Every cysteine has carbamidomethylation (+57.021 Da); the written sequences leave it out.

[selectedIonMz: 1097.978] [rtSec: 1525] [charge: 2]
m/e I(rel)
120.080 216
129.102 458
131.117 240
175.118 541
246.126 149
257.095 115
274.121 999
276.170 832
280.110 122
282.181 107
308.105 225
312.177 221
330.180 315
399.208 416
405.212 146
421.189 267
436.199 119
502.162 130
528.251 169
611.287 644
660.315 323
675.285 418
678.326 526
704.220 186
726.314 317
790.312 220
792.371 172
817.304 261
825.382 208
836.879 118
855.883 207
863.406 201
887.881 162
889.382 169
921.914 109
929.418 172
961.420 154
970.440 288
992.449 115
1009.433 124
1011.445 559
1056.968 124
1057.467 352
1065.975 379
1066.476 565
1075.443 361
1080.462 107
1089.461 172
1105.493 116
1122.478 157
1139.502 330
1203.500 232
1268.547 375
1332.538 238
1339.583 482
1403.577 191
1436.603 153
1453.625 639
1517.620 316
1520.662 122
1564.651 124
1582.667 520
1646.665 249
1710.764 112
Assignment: LCFKENAEQGEVDM[+15.9949]ESHR
Estimated probability: 99%
Chemical formula: C89H139N27O34S2
Calculated mass: 2193.9419 Da
Explained intensity: 80%
Taxon: Homo sapiens
Marked peaks:
175.12 y_1
312.18 y_2
399.21 y_3
528.25 y_4
675.29 y_5
790.31 y_6
889.38 y_7
1075.44 y_9
1203.50 y_10
1332.54 y_11
1403.58 y_12
1517.62 y_13
1646.67 y_14
887.88 y_15 2+
961.42 y_16 2+
274.12 b_2
421.19 b_3
678.33 b_5
792.37 b_6
863.41 b_7
992.45 b_8
1520.66 b_13
611.29 y_5-CH4SO
726.31 y_6-CH4SO
825.38 y_7-CH4SO
1011.45 y_9-CH4SO
1139.50 y_10-CH4SO
1268.55 y_11-CH4SO
1339.58 y_12-CH4SO
1453.63 y_13-CH4SO
1582.67 y_14-CH4SO
1710.76 y_15-CH4SO
855.88 y_15-CH4SO 2+
929.42 y_16-CH4SO 2+
660.32 b_5-H2O
246.13 a_2
1065.98 precursor-CH4SO 2+
1089.46 precursor-NH3 2+
276.17 internal FK
280.11 internal CF-CO
308.11 internal CF
405.21 internal FKE
436.20 internal CFK
120.08 imm(F)
1066.48 precursor-CH4SO 2+ 13C

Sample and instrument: The sample under study is from Homo sapiens. Experimental condition: clinical group: histologically normal; time: fetal; material: testis; extract: basic reversed-phase peptide fractionation; method: basic reversed-phase fractionation, LTQ Orbitrap Elite; fraction: 28. The proteins had been digested by trypsin. The spectra were recorded with HCD fragmentation.